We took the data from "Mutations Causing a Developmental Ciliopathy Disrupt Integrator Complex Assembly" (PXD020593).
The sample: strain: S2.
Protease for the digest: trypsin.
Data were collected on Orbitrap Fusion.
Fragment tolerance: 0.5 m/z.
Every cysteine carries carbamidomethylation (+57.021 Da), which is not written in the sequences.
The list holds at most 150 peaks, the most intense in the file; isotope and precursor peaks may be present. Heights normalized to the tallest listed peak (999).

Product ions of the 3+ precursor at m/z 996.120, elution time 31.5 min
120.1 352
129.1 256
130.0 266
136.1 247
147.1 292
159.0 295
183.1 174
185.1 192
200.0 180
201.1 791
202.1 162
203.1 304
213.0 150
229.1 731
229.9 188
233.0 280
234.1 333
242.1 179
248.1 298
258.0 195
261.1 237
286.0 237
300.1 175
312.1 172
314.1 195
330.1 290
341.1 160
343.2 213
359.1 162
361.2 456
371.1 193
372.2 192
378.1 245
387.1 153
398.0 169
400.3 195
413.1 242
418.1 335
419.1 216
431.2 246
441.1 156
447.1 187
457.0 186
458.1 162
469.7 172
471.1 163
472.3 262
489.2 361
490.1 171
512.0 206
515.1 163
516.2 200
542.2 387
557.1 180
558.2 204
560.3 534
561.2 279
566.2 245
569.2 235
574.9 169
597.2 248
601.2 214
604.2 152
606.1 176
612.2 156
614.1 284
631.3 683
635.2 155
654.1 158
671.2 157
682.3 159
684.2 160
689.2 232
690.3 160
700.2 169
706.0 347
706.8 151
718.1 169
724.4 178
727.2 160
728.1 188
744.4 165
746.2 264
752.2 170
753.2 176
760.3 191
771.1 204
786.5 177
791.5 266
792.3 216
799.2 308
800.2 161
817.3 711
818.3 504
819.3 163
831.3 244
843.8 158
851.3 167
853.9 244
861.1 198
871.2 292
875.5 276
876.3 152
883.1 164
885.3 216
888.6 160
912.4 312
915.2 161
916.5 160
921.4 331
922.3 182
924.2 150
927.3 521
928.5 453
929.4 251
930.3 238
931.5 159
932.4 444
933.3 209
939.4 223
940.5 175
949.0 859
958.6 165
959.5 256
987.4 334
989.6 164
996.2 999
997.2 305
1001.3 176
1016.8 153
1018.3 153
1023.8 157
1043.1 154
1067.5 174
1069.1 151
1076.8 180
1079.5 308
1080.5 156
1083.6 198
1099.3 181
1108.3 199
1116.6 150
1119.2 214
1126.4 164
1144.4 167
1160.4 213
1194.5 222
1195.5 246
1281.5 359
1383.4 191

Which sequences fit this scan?
* VETTEDAAAEETSNGVTSDFDWAAQLTK (99%)

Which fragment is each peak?
| m/z | ion |
|---|---|
| 120.1 | imm F |
| 129.1 | y1-H2O |
| 147.1 | y1 |
| 159.0 | imm W |
| 201.1 | a2 |
| 229.1 | b2 |
| 248.1 | y2 |
| 312.1 | b3-H2O |
| 330.1 | b3 |
| 343.2 | y3-H2O |
| 361.2 | y3 |
| 431.2 | b4 |
| 489.2 | y4 |
| 542.2 | b5-H2O |
| 560.3 | y5 |
| 631.3 | y6 |
| 746.2 | b7 |
| 753.2 | b15++ |
| 817.3 | b8 |
| 921.4 | y17++ |
| 932.4 | y8 |
| 933.3 | y8 isotope |
| 1079.5 | y9 |
| 1080.5 | y9 isotope |
| 1194.5 | y10 |
| 1281.5 | y11 |

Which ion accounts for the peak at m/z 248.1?
Peak m/z 248.1 -> y2: the last 2 residues (TK), charge 1+.